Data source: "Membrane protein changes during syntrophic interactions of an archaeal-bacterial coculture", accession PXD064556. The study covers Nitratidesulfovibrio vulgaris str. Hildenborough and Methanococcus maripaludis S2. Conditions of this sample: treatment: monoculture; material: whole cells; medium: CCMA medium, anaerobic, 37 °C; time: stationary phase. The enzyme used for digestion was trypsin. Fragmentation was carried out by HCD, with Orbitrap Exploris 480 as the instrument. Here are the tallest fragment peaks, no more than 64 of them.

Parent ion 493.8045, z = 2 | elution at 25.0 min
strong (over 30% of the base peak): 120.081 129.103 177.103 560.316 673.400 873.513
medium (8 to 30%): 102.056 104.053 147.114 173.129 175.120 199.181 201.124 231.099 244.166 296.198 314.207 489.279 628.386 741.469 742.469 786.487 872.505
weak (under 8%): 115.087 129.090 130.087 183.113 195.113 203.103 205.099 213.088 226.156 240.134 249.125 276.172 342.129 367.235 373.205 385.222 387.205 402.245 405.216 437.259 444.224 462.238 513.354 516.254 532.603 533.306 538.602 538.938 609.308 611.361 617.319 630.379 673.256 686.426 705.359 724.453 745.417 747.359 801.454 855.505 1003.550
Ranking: {"ISIIASGGIR": 0.99}
Mods: none; Matched intensity: 40%; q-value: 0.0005; Protein match: Archaeal glutamate synthase [NADPH] (gltB, Q6M137); Taxon: Methanococcus maripaludis; Order not shown by the fragments: G7-I9
Peaks accounted for: 173.129 a2+, 175.120 y1+, 183.113 b2-H2O+, 201.124 b2+, 296.198 b3-H2O+, 314.207 b3+, 385.222 y4-NH3+, 402.245 y4+, 437.259 y9++, 489.279 y5+, 560.316 y6+, 673.400 y7+, 786.487 y8+, 855.505 y9-H2O+, 873.513 y9+
Likely interfering peptide: GFKEFKETEMIDRLPK (4+, m/z 492.76): 147.114 y1+, 205.099 b2+, 244.166 y2+, 462.238 b4+, 513.354 y4+, 609.308 b5+, 872.505 y7+